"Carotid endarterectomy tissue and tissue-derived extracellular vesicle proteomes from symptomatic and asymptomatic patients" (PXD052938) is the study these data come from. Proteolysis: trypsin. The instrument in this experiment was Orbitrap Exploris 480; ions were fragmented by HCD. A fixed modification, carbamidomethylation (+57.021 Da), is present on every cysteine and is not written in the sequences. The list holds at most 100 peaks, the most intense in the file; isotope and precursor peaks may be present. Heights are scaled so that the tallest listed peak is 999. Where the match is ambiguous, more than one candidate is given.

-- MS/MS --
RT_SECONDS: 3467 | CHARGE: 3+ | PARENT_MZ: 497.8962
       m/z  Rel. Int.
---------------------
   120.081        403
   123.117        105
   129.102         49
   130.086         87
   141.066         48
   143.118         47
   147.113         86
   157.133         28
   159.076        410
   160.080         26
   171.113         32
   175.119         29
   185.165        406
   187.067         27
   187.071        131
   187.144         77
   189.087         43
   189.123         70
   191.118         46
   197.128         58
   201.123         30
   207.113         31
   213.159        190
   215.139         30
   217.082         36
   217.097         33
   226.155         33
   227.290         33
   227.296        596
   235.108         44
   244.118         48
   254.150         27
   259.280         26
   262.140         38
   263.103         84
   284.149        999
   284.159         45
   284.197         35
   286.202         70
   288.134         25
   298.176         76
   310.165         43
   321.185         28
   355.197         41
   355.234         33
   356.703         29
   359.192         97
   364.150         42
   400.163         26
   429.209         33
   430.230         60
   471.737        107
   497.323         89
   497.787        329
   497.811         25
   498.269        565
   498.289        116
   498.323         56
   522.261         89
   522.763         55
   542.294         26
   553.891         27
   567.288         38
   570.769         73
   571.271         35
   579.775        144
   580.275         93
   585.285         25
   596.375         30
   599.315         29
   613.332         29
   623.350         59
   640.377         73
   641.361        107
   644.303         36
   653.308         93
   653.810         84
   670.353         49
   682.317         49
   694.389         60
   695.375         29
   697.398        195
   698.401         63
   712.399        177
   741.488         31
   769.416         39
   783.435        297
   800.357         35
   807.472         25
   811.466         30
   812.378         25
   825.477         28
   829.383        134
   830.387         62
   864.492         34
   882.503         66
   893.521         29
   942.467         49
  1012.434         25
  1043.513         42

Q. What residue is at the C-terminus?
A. Lysine [K].

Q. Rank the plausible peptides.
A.
  DAFDTLFDHAPDK	near certain, 99%

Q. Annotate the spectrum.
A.
147.113  y1
262.140  y2
359.192  y3
430.230  y4
567.288  y5
284.149  y5^2+
682.317  y6
829.383  y7
942.467  y8
471.737  y8^2+
1043.513  y9
522.261  y9^2+
579.775  y10^2+
653.308  y11^2+
187.071  b2
129.102  y1-H2O
130.086  y1-NH3
570.769  y10-H2O^2+
644.303  y11-H2O^2+
159.076  a2
187.144  internal-TL-CO
189.087  internal-DT-CO
197.128  internal-TL-H2O
215.139  internal-TL
217.082  internal-DT
235.108  internal-FD-CO
263.103  internal-FD
364.150  internal-FDT
400.163  internal-FDH
120.081  Imm-F
160.080  a2 isotope
522.763  y9^2+ isotope
571.271  y10-H2O^2+ isotope
580.275  y10^2+ isotope
653.810  y11^2+ isotope
830.387  y7 isotope

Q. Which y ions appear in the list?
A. y1, y2, y3, y4, y5, y6, y7, y8, y9, y10 and y11.

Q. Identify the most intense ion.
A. m/z 284.149, ion y5^2+, the last 5 residues (HAPDK), charge 2+.